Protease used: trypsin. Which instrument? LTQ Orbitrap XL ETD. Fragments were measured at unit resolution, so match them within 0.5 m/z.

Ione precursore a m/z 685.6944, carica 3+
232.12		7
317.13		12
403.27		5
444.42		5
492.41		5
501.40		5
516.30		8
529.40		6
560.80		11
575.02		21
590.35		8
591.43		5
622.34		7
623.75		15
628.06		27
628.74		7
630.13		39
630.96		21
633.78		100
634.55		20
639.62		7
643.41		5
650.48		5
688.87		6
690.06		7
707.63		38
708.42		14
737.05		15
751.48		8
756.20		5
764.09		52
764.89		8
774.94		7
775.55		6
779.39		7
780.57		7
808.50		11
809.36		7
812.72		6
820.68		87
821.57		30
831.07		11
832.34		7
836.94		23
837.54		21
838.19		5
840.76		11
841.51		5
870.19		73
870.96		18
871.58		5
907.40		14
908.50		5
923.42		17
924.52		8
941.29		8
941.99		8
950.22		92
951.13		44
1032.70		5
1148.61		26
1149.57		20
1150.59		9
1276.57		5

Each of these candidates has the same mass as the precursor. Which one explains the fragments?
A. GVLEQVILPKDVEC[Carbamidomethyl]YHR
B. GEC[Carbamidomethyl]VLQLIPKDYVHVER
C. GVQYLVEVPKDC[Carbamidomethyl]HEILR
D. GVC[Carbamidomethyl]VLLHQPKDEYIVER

Candidate D. b and y ions matched to peaks: 4 for A, 5 for B, 4 for C and 18 for D.

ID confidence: 99%
Identified fragments:
* 403.27 = y3
* 516.30 = y4
* 808.50 = y6
* 923.42 = y7
* 1148.61 = y9
* 575.02 = y9²⁺
* 1276.57 = y10
* 707.63 = y11²⁺
* 764.09 = y12²⁺
* 820.68 = y13²⁺
* 870.19 = y14²⁺
* 950.22 = y15²⁺
* 633.78 = y15³⁺
* 317.13 = b3
* 529.40 = b5
* 779.39 = b7
* 907.40 = b8
* 688.87 = b12²⁺
* 751.48 = a7
* 941.29 = b16²⁺ or y15-H2O²⁺
* 809.36 = y6 M+1
* 908.50 = b8 M+1
* 924.52 = y7 M+1
* 1149.57 = y9 M+1